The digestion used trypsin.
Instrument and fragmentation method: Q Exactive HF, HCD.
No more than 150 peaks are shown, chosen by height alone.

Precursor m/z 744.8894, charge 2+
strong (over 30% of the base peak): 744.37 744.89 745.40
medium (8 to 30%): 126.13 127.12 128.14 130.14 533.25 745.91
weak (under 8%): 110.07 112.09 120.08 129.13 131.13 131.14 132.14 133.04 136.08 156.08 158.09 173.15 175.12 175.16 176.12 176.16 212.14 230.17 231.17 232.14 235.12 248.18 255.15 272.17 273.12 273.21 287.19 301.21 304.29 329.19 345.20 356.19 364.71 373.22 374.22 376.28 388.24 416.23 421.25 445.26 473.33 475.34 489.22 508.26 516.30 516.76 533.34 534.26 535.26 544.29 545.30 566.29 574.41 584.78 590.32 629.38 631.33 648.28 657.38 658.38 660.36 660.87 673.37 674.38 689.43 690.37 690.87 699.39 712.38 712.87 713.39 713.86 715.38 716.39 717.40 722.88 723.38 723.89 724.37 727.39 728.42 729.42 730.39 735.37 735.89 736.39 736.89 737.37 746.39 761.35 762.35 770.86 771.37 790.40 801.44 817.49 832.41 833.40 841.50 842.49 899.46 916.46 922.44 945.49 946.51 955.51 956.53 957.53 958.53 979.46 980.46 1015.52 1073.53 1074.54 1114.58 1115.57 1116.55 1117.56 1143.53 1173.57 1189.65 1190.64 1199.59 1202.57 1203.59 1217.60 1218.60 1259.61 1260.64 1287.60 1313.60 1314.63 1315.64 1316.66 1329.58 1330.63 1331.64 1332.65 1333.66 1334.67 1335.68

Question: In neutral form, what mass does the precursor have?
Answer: It is 1487.764 Da, since (m/z − 1.00728) × 2 gives that value.

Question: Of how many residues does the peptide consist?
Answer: The peptide is 11 residues long.

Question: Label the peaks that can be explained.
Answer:
175.12  y1+ +R
272.17  y2+ +P
373.22  y3+ +T
533.25  y4+ +C[+57.0215]
648.28  y5+ +D
761.35  y6+ +L
832.41  y7+ +A
945.49  y8+ +I
1073.53  y9+ +Q
1202.57  y10+ +E
287.19  b1+ +[+229.1629]-G
416.23  b2+ +E
544.29  b3+ +Q
657.38  b4+ +I
728.42  b5+ +A
841.50  b6+ +L
956.53  b7+ +D
1116.55  b8+ +C[+57.0215]
1217.60  b9+ +T
158.09  y1-NH3+
255.15  y2-NH3+
356.19  y3-NH3+
1199.59  b9-H2O+
388.24  a2+
516.30  a3+
735.89  precursor-H2O++
744.89  precursor++
112.09  immonium R-NH3
133.04  immonium C(cam)
230.17  cleaved tag
126.13  tag reporter
127.12  tag reporter
128.14  tag reporter
129.13  tag reporter
130.14  tag reporter
131.14  tag reporter
132.14  tag reporter M+1
176.12  y1+ M+1
231.17  cleaved tag M+1
534.26  y4+ M+1
535.26  y4+ M+2
545.30  b3+ M+1
658.38  b4+ M+1
729.42  b5+ M+1
736.39  precursor-H2O++ M+1
736.89  precursor-H2O++ M+2
762.35  y6+ M+1
833.40  y7+ M+1
957.53  b7+ M+1
958.53  b7+ M+2
1074.54  y9+ M+1
1117.56  b8+ M+1
1218.60  b9+ M+1

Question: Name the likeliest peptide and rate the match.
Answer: {"[+229.1629]-GEQIALDC[+57.0215]TPR": "99%"}
Likely also present: [+229.1629]-ASGVEGADVVK[+229.1629] [z=2] - y1+ 376.28, b3+ 445.26, y2+ 475.34, y3+ 574.41, b5+ 673.37, b8+ 916.46, b9+ 1015.52